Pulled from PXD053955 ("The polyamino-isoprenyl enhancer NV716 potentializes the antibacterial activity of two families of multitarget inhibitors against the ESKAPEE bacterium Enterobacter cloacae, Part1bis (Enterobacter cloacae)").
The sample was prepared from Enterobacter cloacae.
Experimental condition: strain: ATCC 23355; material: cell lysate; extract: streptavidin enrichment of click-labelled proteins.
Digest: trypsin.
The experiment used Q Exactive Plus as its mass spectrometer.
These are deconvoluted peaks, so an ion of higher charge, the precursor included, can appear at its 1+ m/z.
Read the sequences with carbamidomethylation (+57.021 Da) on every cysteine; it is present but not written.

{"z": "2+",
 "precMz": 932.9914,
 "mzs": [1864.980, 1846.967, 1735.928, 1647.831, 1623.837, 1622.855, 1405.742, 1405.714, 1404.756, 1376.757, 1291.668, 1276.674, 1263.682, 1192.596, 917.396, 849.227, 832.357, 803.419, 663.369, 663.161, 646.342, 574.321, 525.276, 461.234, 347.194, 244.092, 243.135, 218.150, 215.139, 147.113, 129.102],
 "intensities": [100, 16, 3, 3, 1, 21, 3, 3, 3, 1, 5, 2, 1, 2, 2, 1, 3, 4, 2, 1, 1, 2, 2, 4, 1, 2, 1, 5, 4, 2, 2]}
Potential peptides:
#1 ELPAEERPAAGAVINEAK, secure, 99%
Share of listed intensity explained: 84%
Backbone bonds with an ion: 9 of 17
Order not shown by the fragments: P3-E5, E6-A12
Annotation:
147.113 y1
218.150 y2
347.194 y3
461.234 y4
574.321 y5
663.369 y13^2+
1622.855 y16
1735.928 y17
243.135 b2
1192.596 b12
1291.668 b13
646.342 b13^2+
1404.756 b14
1647.831 b16
129.102 y1-18
803.419 y16-17^2+
215.139 a2
1263.682 a13
1376.757 a14
1864.980 precursor
1405.742 b14 isotope
1623.837 y16 isotope